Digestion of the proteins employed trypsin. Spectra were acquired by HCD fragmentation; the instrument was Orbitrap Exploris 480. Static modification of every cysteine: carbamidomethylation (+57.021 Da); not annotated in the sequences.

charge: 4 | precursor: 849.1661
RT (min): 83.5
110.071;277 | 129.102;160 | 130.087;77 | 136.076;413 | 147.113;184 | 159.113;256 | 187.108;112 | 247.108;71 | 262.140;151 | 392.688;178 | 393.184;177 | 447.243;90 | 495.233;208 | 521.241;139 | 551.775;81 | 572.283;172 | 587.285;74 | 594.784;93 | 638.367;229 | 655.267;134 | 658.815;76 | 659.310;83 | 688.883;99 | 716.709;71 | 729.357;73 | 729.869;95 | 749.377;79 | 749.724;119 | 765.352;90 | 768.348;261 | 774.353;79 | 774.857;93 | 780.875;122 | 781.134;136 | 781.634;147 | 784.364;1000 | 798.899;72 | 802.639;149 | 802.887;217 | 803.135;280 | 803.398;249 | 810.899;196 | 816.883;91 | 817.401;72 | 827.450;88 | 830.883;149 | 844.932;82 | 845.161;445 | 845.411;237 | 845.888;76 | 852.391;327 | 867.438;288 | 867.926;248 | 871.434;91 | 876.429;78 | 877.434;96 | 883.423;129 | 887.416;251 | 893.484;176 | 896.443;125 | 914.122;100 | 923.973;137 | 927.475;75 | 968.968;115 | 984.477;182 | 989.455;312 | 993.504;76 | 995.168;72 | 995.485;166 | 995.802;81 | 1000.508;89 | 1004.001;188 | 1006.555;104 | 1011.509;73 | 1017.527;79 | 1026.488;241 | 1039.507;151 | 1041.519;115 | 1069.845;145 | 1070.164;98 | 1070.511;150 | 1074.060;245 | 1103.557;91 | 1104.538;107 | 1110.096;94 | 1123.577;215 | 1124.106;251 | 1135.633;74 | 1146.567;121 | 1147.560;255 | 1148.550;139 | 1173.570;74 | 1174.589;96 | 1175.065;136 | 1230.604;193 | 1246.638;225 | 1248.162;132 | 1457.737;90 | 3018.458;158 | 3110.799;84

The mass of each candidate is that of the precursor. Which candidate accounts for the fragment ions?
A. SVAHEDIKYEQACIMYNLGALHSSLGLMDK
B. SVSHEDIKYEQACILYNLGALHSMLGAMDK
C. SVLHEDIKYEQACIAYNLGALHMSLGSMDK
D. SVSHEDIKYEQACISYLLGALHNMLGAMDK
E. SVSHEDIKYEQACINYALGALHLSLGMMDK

It is B, SVSHEDIKYEQACILYNLGALHSMLGAMDK. Matched b and y ions per candidate: 7 for A, 33 for B, 7 for C, 20 for D and 18 for E.

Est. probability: 99%
Fragment annotation: imm(Y) at 136.076, y(8) at 852.391, y(9) at 989.455, y(16)++ at 867.438, y(28)++++ 2nd isotope at 803.135, imm(H) at 110.071, b(7) at 768.348, a(2) at 159.113, b(15)++ at 887.416, y(28)++++ isotope at 802.887, y(9)++ at 495.233, y(15)++ at 810.899, y(12) at 1230.604, y(18)++ at 1004.001, y(1) at 147.113, y(3) at 393.184, y(18)-NH3++ at 995.485, y(1)-H2O at 129.102, y(2) at 262.140, y(19)++ at 1039.507, y(28)++++ at 802.639, b(14)++ at 830.883, y(28)+++ at 1069.845, y(5) at 521.241, y(17)++ at 923.973, b(6) at 655.267, b(8) at 896.443, b(20)++ at 1146.567, b(9)-H2O at 1041.519, b(16)++ at 968.968, b(2) at 187.108, b(13)++ isotope at 774.857, b(10)++ at 594.784, y(20)++ at 1103.557, y(14) at 1457.737, y(7) at 765.352, y(10)++ at 551.775, b(13)++ at 774.353, y(1)-NH3 at 130.087, b(11)++ at 658.815, y(11) at 1173.570, y(11)++ at 587.285, y(14)++ at 729.357, y(26)+++ at 995.168